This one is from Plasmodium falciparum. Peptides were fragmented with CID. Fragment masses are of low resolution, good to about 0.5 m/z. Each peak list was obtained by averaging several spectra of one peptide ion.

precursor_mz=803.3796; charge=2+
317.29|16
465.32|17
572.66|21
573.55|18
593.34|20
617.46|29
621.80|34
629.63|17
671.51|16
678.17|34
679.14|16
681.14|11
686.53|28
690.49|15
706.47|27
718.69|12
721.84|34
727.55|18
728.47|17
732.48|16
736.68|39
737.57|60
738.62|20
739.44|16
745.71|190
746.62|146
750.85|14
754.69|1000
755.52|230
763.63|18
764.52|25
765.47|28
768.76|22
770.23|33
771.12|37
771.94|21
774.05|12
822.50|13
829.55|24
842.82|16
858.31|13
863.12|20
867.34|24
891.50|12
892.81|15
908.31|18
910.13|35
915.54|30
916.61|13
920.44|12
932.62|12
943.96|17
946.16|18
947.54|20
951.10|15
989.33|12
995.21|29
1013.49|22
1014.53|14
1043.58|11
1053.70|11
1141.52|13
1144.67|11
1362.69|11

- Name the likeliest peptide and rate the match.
  YSLTKNDS[Phospho]NSVGIK (90%) or YSLTKNDSNS[Phospho]VGIK (5%)
Positional isomers that this scan does not fully resolve.

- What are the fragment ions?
  * 754.69 = precursor-H3PO4(2+)
* 621.80 = y11(2+)
* 915.54 = y9-H3PO4
* 617.46 = y6
* 686.53 = y7-H3PO4
* 1013.49 = y9
* 593.34 = b5
* 1014.53 = y9+i
* 916.61 = y9-H3PO4+i
* 891.50 = b8-H3PO4
* 1144.67 = y11-H3PO4
* 1043.58 = y10-H3PO4

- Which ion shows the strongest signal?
  The signal at m/z 754.69 corresponds to precursor-H3PO4(2+), namely the whole peptide after loss of phosphoric acid.

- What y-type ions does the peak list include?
  y6, y9 and y11.

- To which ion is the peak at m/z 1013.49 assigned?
  You are looking at y9 at m/z 1013.49, which corresponds to the last 9 residues (NDSNSVGIK), charge 1+.

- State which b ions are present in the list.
  b5.